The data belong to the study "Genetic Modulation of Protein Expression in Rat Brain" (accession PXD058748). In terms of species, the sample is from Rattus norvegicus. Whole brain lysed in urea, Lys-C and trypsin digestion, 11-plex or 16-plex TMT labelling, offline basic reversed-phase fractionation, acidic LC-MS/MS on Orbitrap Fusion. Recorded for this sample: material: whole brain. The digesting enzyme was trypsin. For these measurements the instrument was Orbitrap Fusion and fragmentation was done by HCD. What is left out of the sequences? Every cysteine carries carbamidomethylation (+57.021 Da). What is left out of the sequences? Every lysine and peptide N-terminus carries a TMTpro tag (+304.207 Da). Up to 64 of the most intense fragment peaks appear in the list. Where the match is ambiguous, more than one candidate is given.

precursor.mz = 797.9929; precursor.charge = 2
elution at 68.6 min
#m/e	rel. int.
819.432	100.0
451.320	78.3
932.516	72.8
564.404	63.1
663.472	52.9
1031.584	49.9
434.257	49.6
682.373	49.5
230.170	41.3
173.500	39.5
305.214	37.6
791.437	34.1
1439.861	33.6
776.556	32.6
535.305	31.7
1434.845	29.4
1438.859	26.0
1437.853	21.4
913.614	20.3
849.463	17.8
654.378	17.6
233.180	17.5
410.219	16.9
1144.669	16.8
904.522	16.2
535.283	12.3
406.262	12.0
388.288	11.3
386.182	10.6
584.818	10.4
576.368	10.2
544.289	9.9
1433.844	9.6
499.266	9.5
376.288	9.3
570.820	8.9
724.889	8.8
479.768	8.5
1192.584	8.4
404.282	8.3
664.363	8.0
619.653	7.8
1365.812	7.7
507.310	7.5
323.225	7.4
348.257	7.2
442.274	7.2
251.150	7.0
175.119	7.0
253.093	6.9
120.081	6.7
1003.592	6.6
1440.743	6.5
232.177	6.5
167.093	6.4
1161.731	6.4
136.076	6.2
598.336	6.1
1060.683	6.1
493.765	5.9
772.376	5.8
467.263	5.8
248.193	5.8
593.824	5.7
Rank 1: ETFHLVLK
ID confidence: very strong, 99%
Other possibilities: nothing close
PTMs: only the fixed ones | Precursor error: -1.7 ppm | Share of listed intensity explained: 64% | Bonds covered: 7 of 7 | From protein: Adaptor related protein complex 3 subunit sigma 2 (Ap3s2, A0A0G2K302) | Protein positions: 34-41 | Species: Rattus norvegicus
Identified fragments: imm. F (120.08) | internal HL (251.15) | whole tag (305.21) | internal TFH (386.18) | a1 (406.26) | b4^2 (410.22) | b1 (434.26) | y1 (451.32) | internal TFHL (499.27) | a2 (507.31) | b2 (535.31) | y2 (564.40) | a3 (654.38) | y3 (663.47) | b3-H2O (664.36) | b3 (682.37) | y4 (776.56) | a4 (791.44) | b4 (819.43) | a5 (904.52) | y5 (913.61) | b5 (932.52) | a6 (1003.59) | b6 (1031.58) | y6 (1060.68) | b7 (1144.67) | y7 (1161.73)